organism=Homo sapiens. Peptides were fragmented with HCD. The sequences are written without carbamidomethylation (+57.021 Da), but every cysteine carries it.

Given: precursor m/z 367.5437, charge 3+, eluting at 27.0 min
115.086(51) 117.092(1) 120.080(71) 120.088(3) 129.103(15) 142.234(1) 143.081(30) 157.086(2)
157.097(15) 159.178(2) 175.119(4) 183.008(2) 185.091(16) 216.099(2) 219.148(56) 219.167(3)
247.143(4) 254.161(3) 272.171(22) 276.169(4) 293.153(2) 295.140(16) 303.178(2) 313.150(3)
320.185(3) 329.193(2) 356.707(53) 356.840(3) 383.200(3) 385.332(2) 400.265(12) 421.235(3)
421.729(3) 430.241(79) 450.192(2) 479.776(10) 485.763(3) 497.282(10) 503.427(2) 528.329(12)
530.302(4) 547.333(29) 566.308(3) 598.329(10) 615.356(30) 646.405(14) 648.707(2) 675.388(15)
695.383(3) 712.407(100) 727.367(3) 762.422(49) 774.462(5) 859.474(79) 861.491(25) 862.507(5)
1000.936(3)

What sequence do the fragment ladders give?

With m/z 367.5437 and charge 3+, the precursor has a neutral mass of 1099.609 Da.

The y series goes from the C-terminus, and its starting value is water plus a proton (19.018):
y1 175.119: +156.101 = R
y2 272.171: +97.052 = P
y3 400.265: +128.094 = K
y4 547.333: +147.068 = F
y5 675.388: +128.055 = Q
y6 762.422: +87.034 = S
y7 859.474: +97.052 = P
Whole peptide (MH+) minus the last y ion: 241.14 = possibly L/I + Q (order not shown)

Partial sequence: <241.14>PSQFKPR.

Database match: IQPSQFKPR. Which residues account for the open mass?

Gap 241.14 -> IQ (241.143)
Calculated mass 1099.614 Da; observed 1099.609 Da.

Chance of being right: 0.99
What each peak is: {"175.119": "y1", "272.171": "y2", "400.265": "y3", "547.333": "y4", "675.388": "y5", "762.422": "y6", "859.474": "y7", "430.241": "y7(2+)", "254.161": "y2-H2O", "530.302": "y4-NH3", "421.235": "y7-H2O(2+)", "421.729": "y7-NH3(2+)", "157.097": "int. PS-CO", "185.091": "int. PS", "216.099": "int. SQ", "276.169": "int. FK", "295.140": "int. QPS-H2O", "313.150": "int. QPS", "120.080": "immonium F"}